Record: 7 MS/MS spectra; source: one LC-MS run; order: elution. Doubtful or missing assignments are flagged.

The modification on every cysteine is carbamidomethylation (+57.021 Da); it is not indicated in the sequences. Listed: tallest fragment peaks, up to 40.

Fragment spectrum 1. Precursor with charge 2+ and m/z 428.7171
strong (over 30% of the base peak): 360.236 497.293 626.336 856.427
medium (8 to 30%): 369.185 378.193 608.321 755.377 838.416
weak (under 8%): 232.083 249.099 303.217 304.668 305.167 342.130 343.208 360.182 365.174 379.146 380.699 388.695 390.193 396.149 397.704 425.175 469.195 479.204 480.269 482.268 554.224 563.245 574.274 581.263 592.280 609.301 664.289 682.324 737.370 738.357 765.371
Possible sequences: not identified
Precursor neutral mass: 855.420 Da

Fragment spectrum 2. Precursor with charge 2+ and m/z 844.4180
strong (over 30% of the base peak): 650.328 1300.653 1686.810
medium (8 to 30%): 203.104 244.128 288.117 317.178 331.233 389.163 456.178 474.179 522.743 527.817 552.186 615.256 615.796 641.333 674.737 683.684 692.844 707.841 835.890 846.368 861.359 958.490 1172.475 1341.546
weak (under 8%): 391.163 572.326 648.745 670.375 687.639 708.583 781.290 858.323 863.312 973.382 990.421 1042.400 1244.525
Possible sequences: unknown
Precursor neutral mass: 1686.821 Da

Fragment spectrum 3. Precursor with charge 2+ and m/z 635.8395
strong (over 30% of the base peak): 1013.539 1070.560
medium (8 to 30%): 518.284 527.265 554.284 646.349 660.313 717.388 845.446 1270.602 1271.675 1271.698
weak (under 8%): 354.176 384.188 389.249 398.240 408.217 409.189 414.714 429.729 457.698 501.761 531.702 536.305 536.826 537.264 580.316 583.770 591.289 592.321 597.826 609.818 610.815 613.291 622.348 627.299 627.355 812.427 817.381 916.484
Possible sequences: no reliable match
Precursor neutral mass: 1269.664 Da

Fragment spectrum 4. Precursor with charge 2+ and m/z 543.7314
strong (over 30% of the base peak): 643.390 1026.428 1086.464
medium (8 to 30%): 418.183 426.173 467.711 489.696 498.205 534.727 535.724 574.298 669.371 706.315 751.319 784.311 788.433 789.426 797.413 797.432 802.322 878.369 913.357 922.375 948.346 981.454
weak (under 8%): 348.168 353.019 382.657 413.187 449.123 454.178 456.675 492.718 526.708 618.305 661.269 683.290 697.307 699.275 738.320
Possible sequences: not identified
Precursor neutral mass: 1085.448 Da

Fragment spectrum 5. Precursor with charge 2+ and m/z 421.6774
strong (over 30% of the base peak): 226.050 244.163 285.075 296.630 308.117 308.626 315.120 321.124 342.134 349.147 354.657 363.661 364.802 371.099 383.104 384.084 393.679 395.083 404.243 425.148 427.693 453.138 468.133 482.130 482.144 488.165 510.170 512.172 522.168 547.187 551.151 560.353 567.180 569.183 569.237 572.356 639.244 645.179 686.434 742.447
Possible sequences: not identified
Precursor neutral mass: 841.340 Da

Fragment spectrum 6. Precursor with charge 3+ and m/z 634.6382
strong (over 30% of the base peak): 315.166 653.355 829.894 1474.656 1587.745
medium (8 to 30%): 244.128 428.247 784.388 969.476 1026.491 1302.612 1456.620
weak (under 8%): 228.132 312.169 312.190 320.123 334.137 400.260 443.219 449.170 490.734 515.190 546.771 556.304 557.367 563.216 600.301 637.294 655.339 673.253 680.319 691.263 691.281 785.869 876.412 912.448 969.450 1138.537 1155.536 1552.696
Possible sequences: none found
Precursor neutral mass: 1900.893 Da
Several fragments fit a peptide of similar m/z: SGVAINGFEGGQMPLHMR/3 at m/z 634.31, with b3 244.128, b4 315.166, b5 428.247, y3 443.219, y4 556.304, y5 653.355, y7 912.448, y8 969.476, y9 1026.491, y10 1155.536, y11 1302.612

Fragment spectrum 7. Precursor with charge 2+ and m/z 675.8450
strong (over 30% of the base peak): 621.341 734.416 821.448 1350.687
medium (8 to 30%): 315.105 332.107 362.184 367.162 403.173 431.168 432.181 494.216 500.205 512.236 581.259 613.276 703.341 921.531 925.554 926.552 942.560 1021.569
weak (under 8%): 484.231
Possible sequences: no peptide assigned
Precursor neutral mass: 1349.675 Da

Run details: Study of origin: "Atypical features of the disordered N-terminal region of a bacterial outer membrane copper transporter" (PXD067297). The material is from Caulobacter vibrioides NA1000. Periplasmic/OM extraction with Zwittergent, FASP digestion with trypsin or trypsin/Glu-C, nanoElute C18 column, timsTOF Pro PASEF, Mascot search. Conditions of this sample: strain: NA1000; medium: PYE. The sample was digested using trypsin. The data come from timsTOF Pro.